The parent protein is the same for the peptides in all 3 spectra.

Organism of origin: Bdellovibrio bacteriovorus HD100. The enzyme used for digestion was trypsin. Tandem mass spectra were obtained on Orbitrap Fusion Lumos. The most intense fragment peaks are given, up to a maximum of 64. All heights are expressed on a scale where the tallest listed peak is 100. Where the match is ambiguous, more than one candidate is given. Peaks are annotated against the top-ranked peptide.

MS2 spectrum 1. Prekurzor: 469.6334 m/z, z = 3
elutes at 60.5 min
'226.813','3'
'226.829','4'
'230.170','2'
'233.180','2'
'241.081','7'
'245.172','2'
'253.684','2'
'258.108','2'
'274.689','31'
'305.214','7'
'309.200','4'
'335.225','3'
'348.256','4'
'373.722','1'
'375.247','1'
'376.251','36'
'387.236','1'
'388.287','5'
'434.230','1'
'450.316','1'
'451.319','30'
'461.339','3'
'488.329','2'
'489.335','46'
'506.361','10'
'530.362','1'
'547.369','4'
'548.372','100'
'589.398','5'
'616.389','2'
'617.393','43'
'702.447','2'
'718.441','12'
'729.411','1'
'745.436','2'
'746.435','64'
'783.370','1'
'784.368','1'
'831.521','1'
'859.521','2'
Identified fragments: y2 = 548.37, b4 = 746.44, b2 = 489.34, b3 = 617.39, b1 = 376.25, y2 2+ = 274.69, y1 = 451.32, a4 = 718.44, cleaved tag = 305.21, a3 = 589.40, a1 = 348.26, a2 = 461.34, QE internal = 258.11, b5 = 859.52, b4-NH3 = 729.41, a5 = 831.52, y4-NH3 2+ = 387.24, y2-H2O = 530.36
ID: [TMTpro]-ALQEIPK[TMTpro] (99%)

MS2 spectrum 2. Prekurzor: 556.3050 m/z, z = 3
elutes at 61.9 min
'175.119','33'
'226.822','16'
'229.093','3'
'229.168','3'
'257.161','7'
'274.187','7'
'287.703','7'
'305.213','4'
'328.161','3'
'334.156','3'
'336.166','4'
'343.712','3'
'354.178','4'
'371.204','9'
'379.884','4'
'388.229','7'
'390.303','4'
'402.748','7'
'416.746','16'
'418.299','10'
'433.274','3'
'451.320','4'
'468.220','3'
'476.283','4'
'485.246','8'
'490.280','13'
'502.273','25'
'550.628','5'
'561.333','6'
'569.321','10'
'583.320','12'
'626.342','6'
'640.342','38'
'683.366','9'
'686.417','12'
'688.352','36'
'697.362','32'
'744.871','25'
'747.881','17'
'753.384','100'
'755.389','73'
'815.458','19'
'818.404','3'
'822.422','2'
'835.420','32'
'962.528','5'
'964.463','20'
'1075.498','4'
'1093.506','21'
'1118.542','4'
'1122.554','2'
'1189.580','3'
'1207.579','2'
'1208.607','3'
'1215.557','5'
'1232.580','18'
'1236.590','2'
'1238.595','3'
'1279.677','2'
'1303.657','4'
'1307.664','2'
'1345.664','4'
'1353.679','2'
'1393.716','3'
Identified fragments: b7 2+ = 640.34, y5 = 688.35, y1 = 175.12, y6 = 835.42, b8 2+ = 697.36, y4 = 502.27, y8 = 1093.51, y7 = 964.46, b4-NH3 = 815.46, y9-NH3 = 1232.58, b4 2+ = 416.75, b5 2+ = 490.28, b6 2+ = 583.32, b3-NH3 = 686.42, b1 = 418.30, y3-NH3 = 371.20, y4-NH3 = 485.25, y2-NH3 = 257.16, y2 = 274.19, y3 = 388.23, b2 2+ = 287.70, p-NH3 3+ = 550.63, b5-NH3 = 962.53, cleaved tag = 305.21, a1 = 390.30, y5-NH3 2+ = 336.17, y8-H2O = 1075.50, NN internal = 229.09, b3-NH3 2+ = 343.71, FW internal = 334.16, NNV internal = 328.16, b8 = 1393.72, b7 = 1279.68
ID: [TMTpro]-IREEFWNNVR (99%)

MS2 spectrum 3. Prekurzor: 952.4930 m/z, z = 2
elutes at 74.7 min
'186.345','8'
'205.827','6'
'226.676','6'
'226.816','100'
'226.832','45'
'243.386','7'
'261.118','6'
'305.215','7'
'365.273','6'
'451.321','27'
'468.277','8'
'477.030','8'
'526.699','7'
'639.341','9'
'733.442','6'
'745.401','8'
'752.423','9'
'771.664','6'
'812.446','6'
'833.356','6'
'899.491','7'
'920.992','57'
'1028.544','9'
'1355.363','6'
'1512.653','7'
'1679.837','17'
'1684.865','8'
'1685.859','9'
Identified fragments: y1 = 451.32, b4 = 752.42, b3 = 639.34, b6 = 1028.54, b1 = 468.28, b5 = 899.49, cleaved tag = 305.22, y4-CH4SO = 812.45
ID: [TMTpro]-YGNLFEM[Oxidation]YDK[TMTpro] (99%)

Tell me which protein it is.
succinate dehydrogenase (sdhA, Q6MRQ0).

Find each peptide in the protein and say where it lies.
YGNLFEMYDK (376-385), ALQEIPK (527-533), IREEFWNNVR (534-543).

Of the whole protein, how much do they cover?
Coverage: 27 of 638 residues, 4%.